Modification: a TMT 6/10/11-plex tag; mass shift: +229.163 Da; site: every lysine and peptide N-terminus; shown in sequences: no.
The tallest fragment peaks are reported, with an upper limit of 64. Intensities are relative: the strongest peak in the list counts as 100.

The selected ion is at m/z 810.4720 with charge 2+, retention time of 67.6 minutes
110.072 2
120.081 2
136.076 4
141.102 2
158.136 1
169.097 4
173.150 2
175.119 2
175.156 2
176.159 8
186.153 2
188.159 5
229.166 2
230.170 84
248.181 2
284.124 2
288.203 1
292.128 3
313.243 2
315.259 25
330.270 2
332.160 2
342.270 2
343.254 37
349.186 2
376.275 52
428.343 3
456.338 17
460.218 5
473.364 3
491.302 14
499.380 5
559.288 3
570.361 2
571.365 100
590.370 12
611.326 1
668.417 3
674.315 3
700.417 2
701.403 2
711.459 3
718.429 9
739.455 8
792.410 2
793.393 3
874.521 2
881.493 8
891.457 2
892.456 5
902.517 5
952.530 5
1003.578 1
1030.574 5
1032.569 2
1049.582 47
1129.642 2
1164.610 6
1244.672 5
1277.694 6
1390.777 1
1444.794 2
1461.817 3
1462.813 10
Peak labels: 376.275 = y1 +K; 491.302 = y2 +D; 590.370 = y3 +V; 718.429 = y4 +Q; 881.493 = y5 +Y; 952.530 = y6 +A; 1049.582 = y7 +P; 1164.610 = y8 +D; 1277.694 = y9 +L; 343.254 = b1 +I; 456.338 = b2 +L; 571.365 = b3 +D; 668.417 = b4 +P; 739.455 = b5 +A; 902.517 = b6 +Y; 1030.574 = b7 +Q; 1129.642 = b8 +V; 1244.672 = b9 +D; 700.417 = y4-18; 701.403 = y4-17; 315.259 = a1; 428.343 = a2; 711.459 = a5; 874.521 = a6; 141.102 = int. PA-28; 169.097 = int. PA; 284.124 = int. DPA; 292.128 = int. YQ; 332.160 = int. PAY; 460.218 = int. PAYQ; 559.288 = int. PAYQV; 674.315 = int. PAYQVD; 136.076 = immonium Y; 230.170 = cleaved tag
Match: ILDPAYQVDK
Confidence: 0.99
Alternative assignments: none in contention
Formula: C69[13C]8H124N14[15N]2O21
Calculated monoisotopic mass: 1618.9336 Da
Bond coverage: 9 of 9
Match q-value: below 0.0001
Precursor neutral mass: 1618.929 Da

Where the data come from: In terms of species, the sample is from Equus caballus. Sample conditions: strain: Warmblood; material: gluteus medius muscle; mixed groups: myofibrillar myopathy and control horses in one TMT10 set; extract: RIPA buffer protein extract, tryptic peptides. Digestion protease: trypsin. The instrument used was Q Exactive HF.